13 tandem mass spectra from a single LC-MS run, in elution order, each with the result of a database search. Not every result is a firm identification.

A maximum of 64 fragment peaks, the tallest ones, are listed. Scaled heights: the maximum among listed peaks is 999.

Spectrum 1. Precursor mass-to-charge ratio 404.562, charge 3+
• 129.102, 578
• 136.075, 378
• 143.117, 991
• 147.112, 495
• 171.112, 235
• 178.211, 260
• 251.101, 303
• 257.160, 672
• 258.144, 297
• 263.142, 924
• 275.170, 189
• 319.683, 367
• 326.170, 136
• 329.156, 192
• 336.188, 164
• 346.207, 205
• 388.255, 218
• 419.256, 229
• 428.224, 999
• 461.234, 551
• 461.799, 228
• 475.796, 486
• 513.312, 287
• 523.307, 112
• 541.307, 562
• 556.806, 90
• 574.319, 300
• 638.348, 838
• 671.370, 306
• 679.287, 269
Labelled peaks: y1+ +K at 147.112, y2+ +Q at 275.170, y3+ +A at 346.207, y4+ +D at 461.234, y5+ +L at 574.319, y6+ +P at 671.370, y6++ at 336.188, y10++ at 556.806, b4+ at 428.224, b5+ +I at 541.307, b6++ +P at 319.683, y2-H2O+ at 257.160, y2-NH3+ at 258.144, a2+ at 129.102, a5+ at 513.312, int. DIP at 326.170, int. GRD at 329.156
Proposed peptide: VGRDIPLDAQK
Confidence: almost certain, 99%
Modifications: none | Backbone bonds with an ion: 8 of 10 | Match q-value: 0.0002

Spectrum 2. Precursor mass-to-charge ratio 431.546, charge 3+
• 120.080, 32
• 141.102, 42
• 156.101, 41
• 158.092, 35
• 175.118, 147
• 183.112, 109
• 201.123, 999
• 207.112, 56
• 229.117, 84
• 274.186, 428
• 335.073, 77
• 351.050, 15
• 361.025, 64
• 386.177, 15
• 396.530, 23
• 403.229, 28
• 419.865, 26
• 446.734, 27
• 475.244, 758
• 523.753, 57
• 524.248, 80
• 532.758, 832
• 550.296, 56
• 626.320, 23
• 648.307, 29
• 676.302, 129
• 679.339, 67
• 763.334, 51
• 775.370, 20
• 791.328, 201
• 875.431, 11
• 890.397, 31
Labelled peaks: y1+ +R at 175.118, y2+ +V at 274.186, y3+ +E at 403.229, y4+ +F at 550.296, y5+ +E at 679.339, y7++ +GR at 446.734, y8++ +G at 475.244, y9++ +D at 532.758, b2+ +DL at 229.117, b8+ at 890.397, y1-NH3+ at 158.092, y7-NH3+ at 875.431, y9-H2O++ at 523.753, y9-NH3++ at 524.248, a2+ at 201.123, int. DGGR at 386.177, Imm-F at 120.080
Proposed peptide: DLDGGREFEVR
Confidence: almost certain, 99%
Modifications: none | Backbone bonds with an ion: 8 of 10 | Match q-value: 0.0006

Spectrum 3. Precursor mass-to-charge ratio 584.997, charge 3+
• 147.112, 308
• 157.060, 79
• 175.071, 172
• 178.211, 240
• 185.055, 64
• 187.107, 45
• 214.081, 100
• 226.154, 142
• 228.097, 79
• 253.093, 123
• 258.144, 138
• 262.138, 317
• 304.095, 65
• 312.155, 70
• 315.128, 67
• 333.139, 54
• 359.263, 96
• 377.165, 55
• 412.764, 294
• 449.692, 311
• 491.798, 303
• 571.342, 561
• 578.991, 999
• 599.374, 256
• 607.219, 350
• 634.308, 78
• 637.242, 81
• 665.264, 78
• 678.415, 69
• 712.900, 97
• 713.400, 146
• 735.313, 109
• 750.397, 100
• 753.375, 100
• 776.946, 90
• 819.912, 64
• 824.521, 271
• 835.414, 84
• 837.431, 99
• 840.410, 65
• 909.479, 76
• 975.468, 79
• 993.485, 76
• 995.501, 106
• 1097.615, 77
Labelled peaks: y1+ +K at 147.112, y5+ at 599.374, y7+ +PK at 824.521, y7++ at 412.764, y9++ +SA at 491.798, y10+ +D at 1097.615, y13++ +DLV at 712.900, y14++ +K at 776.946, y2-H2O+ at 258.144, b3-NH3+ at 312.155, b7-H2O+ at 753.375, b8-H2O+ at 840.410, precursor-H2O+++ at 578.991, int. PK at 226.154, int. PKPLLE at 678.415, y13++ 13C at 713.400
Proposed peptide: EAKDLVDSAPKPLLEK
Confidence: highly likely, 90%
Modifications: none | Backbone bonds with an ion: 7 of 15 | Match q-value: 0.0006 | Source protein: Large ribosomal subunit protein bL12 (rplL, I7G5C1)

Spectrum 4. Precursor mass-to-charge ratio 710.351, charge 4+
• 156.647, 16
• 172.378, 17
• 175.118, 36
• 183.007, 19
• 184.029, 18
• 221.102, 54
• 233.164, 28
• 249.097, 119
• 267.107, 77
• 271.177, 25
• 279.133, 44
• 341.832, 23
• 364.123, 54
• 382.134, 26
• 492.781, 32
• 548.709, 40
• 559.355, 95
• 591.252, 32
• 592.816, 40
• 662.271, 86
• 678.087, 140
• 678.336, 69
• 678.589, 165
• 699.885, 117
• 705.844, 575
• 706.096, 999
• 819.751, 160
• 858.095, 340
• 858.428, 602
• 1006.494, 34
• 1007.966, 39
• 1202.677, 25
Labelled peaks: y1+ +R at 175.118, y5+ at 559.355, y9++ at 492.781, y11++ +AE at 592.816, y13++ +TL at 699.885, y22+++ at 819.751, y23+++ +D at 858.095, y24++++ +H at 678.087, b2+ +EH at 267.107, b3+ +D at 382.134, y2-NH3+ at 271.177, b2-H2O+ at 249.097, b3-H2O+ at 364.123, b9-H2O++ at 548.709, b11-H2O++ at 662.271, precursor-H2O++++ at 705.844, precursor-NH3++++ at 706.096, y24++++ 13C at 678.336, y24++++ 13C2 at 678.589, y23+++ 13C at 858.428
Proposed peptide: EHDC(+57.02)ETERGINVTLAERGPDGTLIR
Confidence: highly likely, 90%
Modifications: carbamidomethylation on C4 | Backbone bonds with an ion: 8 of 24 | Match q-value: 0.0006 | Source protein: DNA-directed RNA polymerase subunit beta' (rpoC, A0QS66)

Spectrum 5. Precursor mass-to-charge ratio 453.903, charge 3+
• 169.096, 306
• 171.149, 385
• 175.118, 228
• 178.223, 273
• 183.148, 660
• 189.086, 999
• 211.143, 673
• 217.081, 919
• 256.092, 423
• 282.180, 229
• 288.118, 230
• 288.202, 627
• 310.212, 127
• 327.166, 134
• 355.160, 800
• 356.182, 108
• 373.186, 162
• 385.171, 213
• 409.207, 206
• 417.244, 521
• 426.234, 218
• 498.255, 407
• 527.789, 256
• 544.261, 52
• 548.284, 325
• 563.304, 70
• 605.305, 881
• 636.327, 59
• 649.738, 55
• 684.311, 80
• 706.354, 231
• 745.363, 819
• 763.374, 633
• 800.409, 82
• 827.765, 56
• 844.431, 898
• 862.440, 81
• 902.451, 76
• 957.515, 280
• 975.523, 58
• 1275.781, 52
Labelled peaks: y1+ +R at 175.118, y2+ +L at 288.202, y3+ +E at 417.244, y4+ +M at 548.284, y5+ +G at 605.305, y6+ +T at 706.354, y7+ +G at 763.374, y8+ +V at 862.440, y9+ +L at 975.523, b2+ +SE at 217.081, b3+ +A at 288.118, b4+ +P at 385.171, b5+ +L at 498.255, y7-H2O+ at 745.363, y7-H2O++ at 373.186, y8-H2O+ at 844.431, y9-H2O+ at 957.515, y10-H2O++ at 527.789, y11-H2O++ at 563.304, b7-H2O+ at 636.327, a2+ at 189.086, int. AP at 169.096, int. PL-CO at 183.148, int. PL at 211.143, int. APL at 282.180, int. PLV at 310.212
Proposed peptide: SEAPLVGTGMELR
Confidence: almost certain, 99%
Modifications: none | Backbone bonds with an ion: 11 of 12 | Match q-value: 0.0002 | Source protein: DNA-directed RNA polymerase subunit beta (rpoB, P60281)

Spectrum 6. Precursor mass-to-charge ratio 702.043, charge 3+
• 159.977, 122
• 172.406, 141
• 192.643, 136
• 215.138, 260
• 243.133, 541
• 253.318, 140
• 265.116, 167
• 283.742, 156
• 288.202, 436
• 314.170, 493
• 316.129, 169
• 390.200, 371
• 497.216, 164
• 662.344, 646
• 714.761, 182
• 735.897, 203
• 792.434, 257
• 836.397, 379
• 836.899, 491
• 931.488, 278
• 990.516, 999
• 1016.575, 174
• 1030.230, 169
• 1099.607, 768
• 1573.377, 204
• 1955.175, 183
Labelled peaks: y2+ +LR at 288.202, y6+ at 662.344, y11+ at 1099.607, y15++ at 735.897, y16++ +L at 792.434, y18++ +FM at 931.488, b2+ +LE at 243.133, b3+ +F at 390.200, a2+ at 215.138
Proposed peptide: LEFMLGDAKPVAAVTTGDLR
Confidence: highly likely, 90%
Modifications: none | Backbone bonds with an ion: 7 of 19 | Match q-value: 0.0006 | Source protein: Linear gramicidin synthetase subunit D (mps2, Q3L891)

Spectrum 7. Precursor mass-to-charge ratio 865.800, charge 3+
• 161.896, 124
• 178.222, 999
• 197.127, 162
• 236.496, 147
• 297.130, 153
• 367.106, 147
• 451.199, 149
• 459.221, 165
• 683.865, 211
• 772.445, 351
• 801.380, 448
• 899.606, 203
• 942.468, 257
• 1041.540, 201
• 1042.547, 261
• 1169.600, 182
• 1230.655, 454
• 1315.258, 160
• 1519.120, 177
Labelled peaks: y8+ at 942.468, y9+ +V at 1041.540, y10+ +Q at 1169.600, b8+ at 772.445, b12+ at 1230.655, int. PVFD at 459.221, y9+ 13C at 1042.547
Proposed peptide: LRGGAVFAPVFDPVQVEVGFHTPR
Confidence: about even, 60%
Competing matches: something unlisted, about even, 40%

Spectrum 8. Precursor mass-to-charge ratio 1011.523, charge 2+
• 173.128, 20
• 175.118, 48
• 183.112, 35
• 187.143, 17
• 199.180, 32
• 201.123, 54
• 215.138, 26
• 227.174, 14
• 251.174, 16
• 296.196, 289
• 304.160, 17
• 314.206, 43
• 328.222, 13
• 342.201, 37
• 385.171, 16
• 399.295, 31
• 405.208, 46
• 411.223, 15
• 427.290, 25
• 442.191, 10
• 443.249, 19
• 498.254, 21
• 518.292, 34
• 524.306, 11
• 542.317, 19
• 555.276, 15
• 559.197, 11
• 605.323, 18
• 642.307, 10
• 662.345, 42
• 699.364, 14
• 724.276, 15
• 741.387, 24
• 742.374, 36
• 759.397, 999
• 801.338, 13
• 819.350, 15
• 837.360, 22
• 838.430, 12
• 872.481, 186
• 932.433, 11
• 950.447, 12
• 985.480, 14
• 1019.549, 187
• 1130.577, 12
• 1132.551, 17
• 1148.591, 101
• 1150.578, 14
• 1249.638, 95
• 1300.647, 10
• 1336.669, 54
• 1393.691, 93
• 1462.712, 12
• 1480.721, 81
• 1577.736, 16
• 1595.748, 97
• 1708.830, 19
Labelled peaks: y1+ +R at 175.118, y2+ +E at 304.160, y3+ +T at 405.208, y4+ +L at 518.292, y5+ +S at 605.323, y6+ +G at 662.345, y7+ +P at 759.397, y8+ +L at 872.481, y9+ +F at 1019.549, y10+ +E at 1148.591, y11+ +T at 1249.638, y12+ +S at 1336.669, y13+ +G at 1393.691, y14+ +S at 1480.721, y15+ +D at 1595.748, y16+ +I at 1708.830, b2+ +VT at 201.123, b3+ +I at 314.206, b4+ +I at 427.290, b5+ +D at 542.317, y7-H2O+ at 741.387, y7-NH3+ at 742.374, y10-H2O+ at 1130.577, y14-H2O+ at 1462.712, y15-H2O+ at 1577.736, b2-H2O+ at 183.112, b3-H2O+ at 296.196, b5-H2O+ at 524.306, b10-H2O+ at 985.480, b11-H2O+ at 1132.551, a2+ at 173.128, a4+ at 399.295, int. TI-CO at 187.143, int. II-CO at 199.180, int. TI at 215.138, int. II at 227.174, int. TII at 328.222, int. IID at 342.201, int. TIID at 443.249
Proposed peptide: VTIIDSGSTEFLPGSLTER
Confidence: almost certain, 99%
Modifications: none | Backbone bonds with an ion: 17 of 18 | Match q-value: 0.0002 | Source protein: DNA-directed RNA polymerase subunit beta' (rpoC, A0QS66)

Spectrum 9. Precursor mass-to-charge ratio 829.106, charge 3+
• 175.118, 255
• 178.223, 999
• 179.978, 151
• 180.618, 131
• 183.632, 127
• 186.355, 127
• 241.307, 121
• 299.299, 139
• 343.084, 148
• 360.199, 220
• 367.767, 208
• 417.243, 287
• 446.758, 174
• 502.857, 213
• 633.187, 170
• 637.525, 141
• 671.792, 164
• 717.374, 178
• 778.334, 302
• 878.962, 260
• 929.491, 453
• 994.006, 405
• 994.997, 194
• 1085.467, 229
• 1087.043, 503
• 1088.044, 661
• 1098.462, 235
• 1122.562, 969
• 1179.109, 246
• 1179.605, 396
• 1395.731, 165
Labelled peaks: y1+ +R at 175.118, y3+ +IE at 417.243, y9+ at 929.491, y17++ at 878.962, y19++ +ET at 994.006, y20++ +W at 1087.043, y21++ +A at 1122.562, y22++ +L at 1179.109, y22++ 13C at 1179.605
Proposed peptide: KLAWETSAAERAELAAALADIER
Confidence: highly likely, 90%
Modifications: none | Backbone bonds with an ion: 8 of 22 | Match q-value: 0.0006 | Source protein: Hexapeptide transferase family protein (MSMEI_1024, I7FB24)

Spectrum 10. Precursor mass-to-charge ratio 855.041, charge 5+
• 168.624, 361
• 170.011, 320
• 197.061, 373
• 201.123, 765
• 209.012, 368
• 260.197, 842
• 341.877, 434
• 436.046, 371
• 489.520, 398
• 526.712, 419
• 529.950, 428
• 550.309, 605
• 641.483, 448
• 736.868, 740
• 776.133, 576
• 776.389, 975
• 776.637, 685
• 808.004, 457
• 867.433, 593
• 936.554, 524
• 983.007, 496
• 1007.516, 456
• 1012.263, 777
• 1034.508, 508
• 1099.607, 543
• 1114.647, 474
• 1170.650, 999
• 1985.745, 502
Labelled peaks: y2+ +LK at 260.197, y12++ at 736.868, y27+++ at 1034.508, b8+ at 936.554, b9+ +Y at 1099.607, b9++ at 550.309, b10+ +A at 1170.650, a2+ at 201.123
Proposed peptide: DLDLLRPIYAPTAAYGHFGRTDIELPWEQTNKVDDLK
Confidence: about even, 60%
Competing matches: something unlisted, about even, 40%

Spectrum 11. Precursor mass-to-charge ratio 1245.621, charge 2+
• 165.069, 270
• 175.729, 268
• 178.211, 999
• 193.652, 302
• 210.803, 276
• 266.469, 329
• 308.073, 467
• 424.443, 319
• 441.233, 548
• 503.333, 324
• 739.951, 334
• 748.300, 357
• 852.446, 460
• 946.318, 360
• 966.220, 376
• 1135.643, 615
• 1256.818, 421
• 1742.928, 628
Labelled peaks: y8+ at 852.446, y11+ +GLI at 1135.643, y17+ at 1742.928, b2+ +M(+15.99)C(+57.02) at 308.073, b6+ at 748.300, int. PIET at 441.233
Proposed peptide: M(+15.99)C(+57.02)PIETPEGPNIGLIGSLSVYAR
Confidence: about even, 60%
Competing matches: something unlisted, about even, 40%

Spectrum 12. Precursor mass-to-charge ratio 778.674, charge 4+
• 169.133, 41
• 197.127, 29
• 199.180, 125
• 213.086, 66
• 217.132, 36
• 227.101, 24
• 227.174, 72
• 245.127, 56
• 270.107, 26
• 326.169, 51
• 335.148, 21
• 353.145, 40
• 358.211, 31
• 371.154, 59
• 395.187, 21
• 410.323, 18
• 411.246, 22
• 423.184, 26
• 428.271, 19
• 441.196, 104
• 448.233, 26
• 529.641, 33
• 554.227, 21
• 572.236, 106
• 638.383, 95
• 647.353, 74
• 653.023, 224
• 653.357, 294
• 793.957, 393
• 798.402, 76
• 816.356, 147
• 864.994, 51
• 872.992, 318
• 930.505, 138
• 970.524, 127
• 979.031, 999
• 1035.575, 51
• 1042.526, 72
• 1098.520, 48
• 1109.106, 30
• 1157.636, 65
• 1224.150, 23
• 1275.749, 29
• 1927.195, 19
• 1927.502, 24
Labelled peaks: y3+ +PRR at 428.271, y11+ at 1275.749, y11++ at 638.383, y14++ +PVD at 793.957, y14+++ at 529.641, y16++ +GT at 872.992, y17++ +D at 930.505, y18++ +P at 979.031, y18+++ at 653.023, y19++ +L at 1035.575, y20++ +F at 1109.106, y21++ +P at 1157.636, b2+ +IL at 227.174, b7+ at 798.402, b9+ +PF at 1042.526, y3-NH3+ at 411.246, y18-NH3++ at 970.524, a2+ at 199.180, int. PV-CO at 169.133, int. PV at 197.127, int. PD at 213.086, int. PF-CO at 217.132, int. PF at 245.127, int. PDG at 270.107, int. PVE at 326.169, int. PFL at 358.211, int. PDGT at 371.154, int. PVED at 441.196, int. PVEDM at 572.236, y18+++ 13C at 653.357
Proposed peptide: ILPVEDMPFLPDGTPVDIILNTHGVPRR
Confidence: highly likely, 90%
Modifications: none | Backbone bonds with an ion: 10 of 27 | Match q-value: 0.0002 | Source protein: DNA-directed RNA polymerase subunit beta (rpoB, P60281)

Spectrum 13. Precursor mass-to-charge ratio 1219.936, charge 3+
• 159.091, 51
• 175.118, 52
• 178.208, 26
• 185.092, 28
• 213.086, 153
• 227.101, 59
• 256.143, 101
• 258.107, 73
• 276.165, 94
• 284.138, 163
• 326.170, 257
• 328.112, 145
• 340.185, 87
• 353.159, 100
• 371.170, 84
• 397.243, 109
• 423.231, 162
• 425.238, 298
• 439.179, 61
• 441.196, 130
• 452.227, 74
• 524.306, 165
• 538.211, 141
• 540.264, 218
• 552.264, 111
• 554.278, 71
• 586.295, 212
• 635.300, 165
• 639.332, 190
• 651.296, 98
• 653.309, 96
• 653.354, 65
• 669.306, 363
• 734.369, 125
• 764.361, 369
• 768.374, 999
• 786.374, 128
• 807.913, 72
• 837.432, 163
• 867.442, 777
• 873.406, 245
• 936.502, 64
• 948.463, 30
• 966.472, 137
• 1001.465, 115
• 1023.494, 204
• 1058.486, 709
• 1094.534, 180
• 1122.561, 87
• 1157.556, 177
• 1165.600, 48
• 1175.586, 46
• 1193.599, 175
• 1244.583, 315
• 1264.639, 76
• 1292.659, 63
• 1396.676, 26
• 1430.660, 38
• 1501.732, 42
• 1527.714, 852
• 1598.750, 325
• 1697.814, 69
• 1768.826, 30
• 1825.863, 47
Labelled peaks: y1+ +R at 175.118, y2+ +T at 276.165, y3+ +F at 423.231, y4+ +Y at 586.295, y6+ +AE at 786.374, y7+ +S at 873.406, y8+ +Q at 1001.465, y9+ +G at 1058.486, y10+ +V at 1157.556, y11+ +S at 1244.583, y12+ +W at 1430.660, y13+ +P at 1527.714, y13++ at 764.361, y14+ +A at 1598.750, y15+ +V at 1697.814, y17+ +GA at 1825.863, b4+ at 441.196, b6+ +DL at 669.306, b7+ +V at 768.374, b8+ +V at 867.442, b5-H2O+ at 538.211, b6-H2O+ at 651.296, b14-H2O+ at 1501.732, int. DP-CO at 185.092, int. DP at 213.086, int. PE at 227.101, int. PW-CO at 256.143, int. AEG at 258.107, int. PW at 284.138, int. PDL at 326.170, int. DPD at 328.112, int. PEL at 340.185, int. PWS-H2O at 353.159, int. PWS at 371.170, int. PDLV at 425.238, int. PDPE at 439.179, int. PDLVV at 524.306, int. PDPEL at 552.264, int. PDPELT at 653.309, Imm-W at 159.091
Proposed peptide: EVDPDLVVPDPELTLAEGAVAPWSVGQSAEYFTR
Confidence: almost certain, 99%
Modifications: none | Backbone bonds with an ion: 19 of 33 | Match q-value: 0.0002 | Source protein: UvrABC system protein A (uvrA, A0QYW4)

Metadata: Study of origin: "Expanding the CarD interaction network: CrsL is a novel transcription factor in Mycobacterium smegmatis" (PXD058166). Taxon: Mycolicibacterium smegmatis. Recorded for this sample: material: cells; genotype: CarD-FLAG; treatment: anhydrotetracycline induction; dose: 1 ng/mL anhydrotetracycline; time: exponential phase (6 h); medium: Middlebrook 7H9 with 0.2% glycerol and 0.05% Tween 80; extract: anti-FLAG immunoprecipitation eluate. Proteins were subjected to digestion with trypsin. Data were collected with HCD fragmentation on Orbitrap Fusion Lumos.